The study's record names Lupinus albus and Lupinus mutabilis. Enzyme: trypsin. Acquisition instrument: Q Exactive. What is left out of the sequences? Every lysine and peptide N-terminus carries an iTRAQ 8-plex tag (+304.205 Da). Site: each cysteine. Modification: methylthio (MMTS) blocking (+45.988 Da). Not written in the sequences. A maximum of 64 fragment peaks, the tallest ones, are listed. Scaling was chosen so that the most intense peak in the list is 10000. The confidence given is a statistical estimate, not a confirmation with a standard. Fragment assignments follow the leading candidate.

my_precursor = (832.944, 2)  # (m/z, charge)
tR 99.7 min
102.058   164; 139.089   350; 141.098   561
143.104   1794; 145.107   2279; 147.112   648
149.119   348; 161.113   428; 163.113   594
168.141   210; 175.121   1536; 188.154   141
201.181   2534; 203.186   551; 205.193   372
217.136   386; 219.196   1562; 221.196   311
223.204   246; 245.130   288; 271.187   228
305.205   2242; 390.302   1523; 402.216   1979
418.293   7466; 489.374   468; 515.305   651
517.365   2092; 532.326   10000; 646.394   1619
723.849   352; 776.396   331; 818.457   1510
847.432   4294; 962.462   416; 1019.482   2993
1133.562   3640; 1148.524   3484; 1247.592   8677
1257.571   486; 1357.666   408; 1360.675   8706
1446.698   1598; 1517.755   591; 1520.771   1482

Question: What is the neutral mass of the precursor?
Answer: In daltons, 1663.873, from (m/z − 1.00728) × 2.

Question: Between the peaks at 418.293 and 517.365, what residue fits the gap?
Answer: Between the peaks lies a gap of 99.072, matching valine (V), for which the residue mass is 99.068.

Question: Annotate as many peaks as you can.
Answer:
m/z 175.121: y1 +R
m/z 532.326: y4 +LPF
m/z 776.396: y6 +ED
m/z 847.432: y7 +A
m/z 962.462: y8 +D
m/z 1019.482: y9 +G
m/z 1148.524: y10 +E
m/z 1247.592: y11 +V
m/z 418.293: b1 +I
m/z 517.365: b2 +V
m/z 818.457: b5 +EGD
m/z 1133.562: b8 +AED
m/z 402.216: y3-NH3
m/z 390.302: a1
m/z 489.374: a2
m/z 217.136: internal PF-CO
m/z 245.130: internal PF

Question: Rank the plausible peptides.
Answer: IVEGDAEDLPFR
Confidence in the match: almost certain

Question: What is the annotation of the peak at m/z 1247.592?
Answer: The ion observed at m/z 1247.592 is y11. It represents the last 11 residues (VEGDAEDLPFR), charge 1+.